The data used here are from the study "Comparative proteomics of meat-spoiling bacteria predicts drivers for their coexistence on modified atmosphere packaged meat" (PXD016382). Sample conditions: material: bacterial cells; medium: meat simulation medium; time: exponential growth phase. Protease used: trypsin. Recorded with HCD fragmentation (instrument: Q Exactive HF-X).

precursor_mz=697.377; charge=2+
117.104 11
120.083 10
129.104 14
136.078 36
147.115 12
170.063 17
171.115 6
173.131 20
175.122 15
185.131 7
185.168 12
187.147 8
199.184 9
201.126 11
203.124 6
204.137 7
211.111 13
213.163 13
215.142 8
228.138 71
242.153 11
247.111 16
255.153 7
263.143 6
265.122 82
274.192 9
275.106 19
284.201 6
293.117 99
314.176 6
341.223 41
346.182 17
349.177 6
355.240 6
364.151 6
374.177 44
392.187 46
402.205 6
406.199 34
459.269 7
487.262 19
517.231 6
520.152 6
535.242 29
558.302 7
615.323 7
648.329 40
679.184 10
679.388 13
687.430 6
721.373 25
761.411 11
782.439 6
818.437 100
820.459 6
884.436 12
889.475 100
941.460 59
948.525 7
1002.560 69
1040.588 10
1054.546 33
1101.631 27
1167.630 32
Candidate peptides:
1) EYVLAGILEGSDK | high, 99%
Molecular formula: C62H100N14O22
Monoisotopic mass: 1392.7137 Da
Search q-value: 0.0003
Protein: Penicillin-binding transpeptidase domain-containing protein (BTBSAS_150067, A0A1D2KUQ2)
Residues: 573-585
Residues the ladder does not order: E1-Y2, S11-D12
Ions assigned:
147.12,y(1)
349.18,y(3)
406.20,y(4)
535.24,y(5)
648.33,y(6)
761.41,y(7)
818.44,y(8)
889.48,y(9)
1002.56,y(10)
1101.63,y(11)
293.12,b(2)
392.19,b(3)
129.10,y(1)-18
517.23,y(5)-18
275.11,b(2)-18
374.18,b(3)-18
487.26,b(4)-18
558.30,b(5)-18
615.32,b(6)-18
265.12,a(2)
171.12,int(GI)
185.13,int(LA)
185.17,int(VL-28)
213.16,int(VL)
242.15,int(LAG)
263.14,int(YV)
284.20,int(VLA)
341.22,int(VLAG)
355.24,int(LAGI)
136.08,imm. Y